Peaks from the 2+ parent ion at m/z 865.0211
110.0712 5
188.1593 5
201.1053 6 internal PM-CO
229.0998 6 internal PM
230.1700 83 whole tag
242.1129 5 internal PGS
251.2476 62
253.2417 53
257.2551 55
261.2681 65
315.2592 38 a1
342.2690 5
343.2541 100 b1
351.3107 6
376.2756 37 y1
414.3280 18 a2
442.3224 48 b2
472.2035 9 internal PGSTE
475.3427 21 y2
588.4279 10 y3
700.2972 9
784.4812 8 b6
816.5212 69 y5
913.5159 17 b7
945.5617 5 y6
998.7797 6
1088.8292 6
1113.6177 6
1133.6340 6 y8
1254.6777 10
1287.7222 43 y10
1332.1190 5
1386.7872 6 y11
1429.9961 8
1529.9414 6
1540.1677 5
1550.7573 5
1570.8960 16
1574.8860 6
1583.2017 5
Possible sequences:
1) [TMT6plex]-LVPGSTEPMIVK[TMT6plex] | 99%
Chemical formula: C73[13C]8H139N15[15N]2O21S
Calculated mass: 1728.0261 Da
Error: +0.9 ppm
Cleavages seen: 8 of 11

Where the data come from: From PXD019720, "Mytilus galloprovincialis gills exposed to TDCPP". The analysed material came from Mytilus galloprovincialis. Sample conditions: run type: fraction series; material: gills; mixed conditions: control, solvent control (acetone) and TDCPP 10 µg/L at 7 and 28 days; extract: high pH reversed-phase peptide fraction; fraction: fraction 6. Protease used: trypsin. Instrument: LTQ Orbitrap Elite.